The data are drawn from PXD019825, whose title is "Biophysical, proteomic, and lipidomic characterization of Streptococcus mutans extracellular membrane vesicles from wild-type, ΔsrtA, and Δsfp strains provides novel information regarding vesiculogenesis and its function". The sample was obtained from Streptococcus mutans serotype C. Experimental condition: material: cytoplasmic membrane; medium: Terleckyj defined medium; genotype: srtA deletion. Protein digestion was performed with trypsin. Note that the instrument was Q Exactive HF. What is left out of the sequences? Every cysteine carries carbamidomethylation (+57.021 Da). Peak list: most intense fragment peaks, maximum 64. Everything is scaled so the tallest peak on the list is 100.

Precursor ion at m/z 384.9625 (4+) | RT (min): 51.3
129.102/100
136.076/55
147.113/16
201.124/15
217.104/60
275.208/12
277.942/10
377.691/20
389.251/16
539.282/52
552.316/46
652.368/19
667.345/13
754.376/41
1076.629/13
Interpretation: EALKDLISDYNKK [very strong, 99%]
Mods: none
Chemical formula: C68H113N17O23
Error: +0.9 ppm
Share of listed intensity explained: 83%
Cleavages seen: 6 of 12
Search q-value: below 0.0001
Observed mass: 1535.821 Da
Assignments: y(1)-H2O = 129.102, imm Y = 136.076, y(1) = 147.113, IS internal = 201.124, y(2) = 275.208, y(6)^2+ = 377.691, y(3) = 389.251, b(5)-H2O = 539.282, y(4) = 552.316, b(6)-H2O = 652.368, y(5) = 667.345, y(6) = 754.376